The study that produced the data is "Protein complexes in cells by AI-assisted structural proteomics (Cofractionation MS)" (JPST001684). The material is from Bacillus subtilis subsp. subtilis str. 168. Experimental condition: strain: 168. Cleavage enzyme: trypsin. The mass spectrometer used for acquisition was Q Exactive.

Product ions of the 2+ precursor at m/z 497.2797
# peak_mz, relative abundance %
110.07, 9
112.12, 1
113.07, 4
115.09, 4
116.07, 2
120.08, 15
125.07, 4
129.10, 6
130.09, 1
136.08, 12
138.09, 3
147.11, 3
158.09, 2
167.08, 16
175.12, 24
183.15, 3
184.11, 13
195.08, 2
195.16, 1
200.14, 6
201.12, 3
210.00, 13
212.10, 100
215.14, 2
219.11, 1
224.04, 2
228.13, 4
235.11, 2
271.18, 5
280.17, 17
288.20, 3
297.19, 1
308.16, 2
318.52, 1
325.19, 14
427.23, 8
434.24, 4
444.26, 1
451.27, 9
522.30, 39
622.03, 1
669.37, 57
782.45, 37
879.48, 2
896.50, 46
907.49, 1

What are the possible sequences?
{"PNIFAYLR": "near certain"}

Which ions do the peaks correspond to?
120.08: Imm-F | 136.08: Imm-Y | 158.09: y1-NH3 | 175.12: y1 | 184.11: a2 | 195.08: b2-NH3 | 200.14: NI-CO internal | 212.10: b2 | 219.11: FA internal | 228.13: NI internal | 235.11: AY internal | 271.18: y2-NH3 | 288.20: y2 | 297.19: a3 | 308.16: b3-NH3 | 325.19: b3 | 434.24: y3-NH3 | 451.27: y3 | 522.30: y4 | 669.37: y5 | 782.45: y6 | 879.48: y7-NH3 | 896.50: y7

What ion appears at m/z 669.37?
m/z 669.37, ion y5, the last 5 residues (FAYLR), charge 1+.